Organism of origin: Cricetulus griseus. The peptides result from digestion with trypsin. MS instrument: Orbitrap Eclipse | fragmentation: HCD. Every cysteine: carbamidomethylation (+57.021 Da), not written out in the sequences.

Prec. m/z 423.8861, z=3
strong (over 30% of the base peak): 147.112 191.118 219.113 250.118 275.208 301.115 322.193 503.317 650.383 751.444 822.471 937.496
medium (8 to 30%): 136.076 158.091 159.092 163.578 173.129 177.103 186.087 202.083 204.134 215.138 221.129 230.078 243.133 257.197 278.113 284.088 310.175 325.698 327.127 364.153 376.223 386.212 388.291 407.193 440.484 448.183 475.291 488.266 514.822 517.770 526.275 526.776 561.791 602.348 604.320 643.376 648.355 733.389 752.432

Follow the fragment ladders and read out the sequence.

Precursor record: m/z 423.8861 | charge 3+ | neutral mass 1268.636 Da.

Start at 19.018 (water plus a proton) and follow the y series from the C-terminus:
y1 147.112: +128.094 = K
y2 275.208: +128.096 = K
y3 388.291: +113.083 = L/I
y4 503.317: +115.026 = D
y5 650.383: +147.066 = F
y6 751.444: +101.061 = T
y7 822.471: +71.027 = A
y8 937.496: +115.025 = D
Final y -> MH+: 332.15 = a stretch that the mass alone does not identify

b ladder as read from the N-terminus, with a proton (1.007) as the base:
b2 219.113: +218.106 = perhaps A + F (order unknown)
b4 448.183: +229.070 = perhaps D + N (order unknown)

The complement of y 937.496 lies 114.04 from b 219.113: N

Partial sequence: (218.106 Da)NDATFDLKK. L = Leu or Ile.

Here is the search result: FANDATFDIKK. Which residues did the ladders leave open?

218.106: FA, 218.106 by calculation
Whole peptide: calculated 1268.640 Da, measured 1268.636.

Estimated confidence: near certain
Marked peaks:
m/z 191.118: a2
m/z 650.383: y5
m/z 147.112: y1
m/z 751.444: y6
m/z 219.113: b2
m/z 822.471: y7
m/z 937.496: y8
m/z 275.208: y2
m/z 503.317: y4
m/z 301.115: AND internal
m/z 230.078: ND internal
m/z 325.698: y5^2+
m/z 448.183: b4
m/z 186.087: AN internal
m/z 388.291: y3
m/z 561.791: y10^2+
m/z 202.083: ND-CO internal
m/z 517.770: y9-NH3^2+
m/z 526.776: y9^2+ M+1
m/z 364.153: TFD internal
m/z 376.223: y6^2+
m/z 257.197: y2-H2O
m/z 526.275: y9^2+
m/z 158.091: AN-CO internal